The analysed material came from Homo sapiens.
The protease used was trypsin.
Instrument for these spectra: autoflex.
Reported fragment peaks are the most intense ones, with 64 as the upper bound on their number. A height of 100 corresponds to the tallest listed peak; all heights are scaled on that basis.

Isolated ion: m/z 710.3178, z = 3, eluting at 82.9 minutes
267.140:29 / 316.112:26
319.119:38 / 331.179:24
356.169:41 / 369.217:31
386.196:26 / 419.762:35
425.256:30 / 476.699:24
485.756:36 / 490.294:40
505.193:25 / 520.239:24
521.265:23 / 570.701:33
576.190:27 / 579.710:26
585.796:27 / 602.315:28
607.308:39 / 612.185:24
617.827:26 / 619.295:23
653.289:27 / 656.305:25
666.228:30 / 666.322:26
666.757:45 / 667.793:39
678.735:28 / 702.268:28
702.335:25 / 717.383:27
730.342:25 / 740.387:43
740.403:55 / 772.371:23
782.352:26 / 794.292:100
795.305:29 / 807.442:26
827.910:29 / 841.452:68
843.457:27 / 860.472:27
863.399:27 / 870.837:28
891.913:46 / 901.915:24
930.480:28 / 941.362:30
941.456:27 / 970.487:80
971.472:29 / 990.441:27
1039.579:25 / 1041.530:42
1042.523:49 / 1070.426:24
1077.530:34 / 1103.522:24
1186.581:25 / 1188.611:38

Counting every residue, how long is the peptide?
Residue count: 17.

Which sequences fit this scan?
  C[+57.0215]WGFDQFFAETSDILHR [0.99]

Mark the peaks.
319.119 a2 | 425.256 y3 | 485.756 y8++ | 521.265 y9++ | 585.796 y10-H2O++ | 666.228 b5 | 740.403 y6 | 794.292 b6 | 841.452 y7 | 863.399 y14++ | 891.913 y15++ | 941.362 b7 | 970.487 y8 | 1041.530 y9 | 1070.426 b8-H2O | 1188.611 y10

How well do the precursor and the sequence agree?
The expected m/z is 710.3230, making the error -7.4 ppm.

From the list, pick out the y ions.
y3, y6, y7, y8, y9, y10, y14 and y15.

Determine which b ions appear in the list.
b5, b6 and b7.